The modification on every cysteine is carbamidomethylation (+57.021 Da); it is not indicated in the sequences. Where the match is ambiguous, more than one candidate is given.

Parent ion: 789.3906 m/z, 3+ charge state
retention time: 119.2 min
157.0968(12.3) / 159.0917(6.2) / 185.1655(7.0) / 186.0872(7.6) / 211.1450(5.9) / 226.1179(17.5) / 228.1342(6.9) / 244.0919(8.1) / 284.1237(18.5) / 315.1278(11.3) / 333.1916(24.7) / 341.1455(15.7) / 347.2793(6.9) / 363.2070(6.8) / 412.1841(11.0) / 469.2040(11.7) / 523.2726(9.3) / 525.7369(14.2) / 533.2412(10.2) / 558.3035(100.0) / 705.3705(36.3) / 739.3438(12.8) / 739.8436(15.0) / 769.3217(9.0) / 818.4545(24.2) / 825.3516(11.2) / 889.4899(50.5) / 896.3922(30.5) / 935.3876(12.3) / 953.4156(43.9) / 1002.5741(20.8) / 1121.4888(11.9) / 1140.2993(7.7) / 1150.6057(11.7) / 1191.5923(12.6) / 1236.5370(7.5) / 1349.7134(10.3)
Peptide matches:
  SPPPACASGAGPADQLALFPQWK, probability 99%
Theoretical neutral mass: 2365.1525 Da; Matched intensity: 72%; Bond coverage: 10 of 22; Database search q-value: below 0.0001; Protein match: UDP-GalNAc:beta-1,3-N-acetylgalactosaminyltransferase 2 (B3GALNT2, Q8NCR0); Position in protein: 25-47; Organism: Homo sapiens
Peak labels:
333.1916: y2+
558.3035: y4+
705.3705: y5+
818.4545: y6+
889.4899: y7+
1002.5741: y8+
825.3516: b9+
896.3922: b10+
953.4156: b11+
1236.5370: b14+
157.0968: a2+
186.0872: internal GAG
226.1179: internal PQ
244.0919: internal DQ
284.1237: internal PAD
315.1278: internal ADQ
341.1455: internal GPAD
412.1841: internal PADQ
159.0917: imm W

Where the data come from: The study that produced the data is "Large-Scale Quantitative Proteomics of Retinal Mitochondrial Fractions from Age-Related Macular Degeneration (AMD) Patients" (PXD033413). The sample was sourced from Homo sapiens. Sample conditions: material: retinal pigment epithelium, organelle-enriched fraction; clinical group: early AMD (Minnesota Grading System stage 2). Digestion: trypsin. Spectrometer: Orbitrap Fusion Lumos.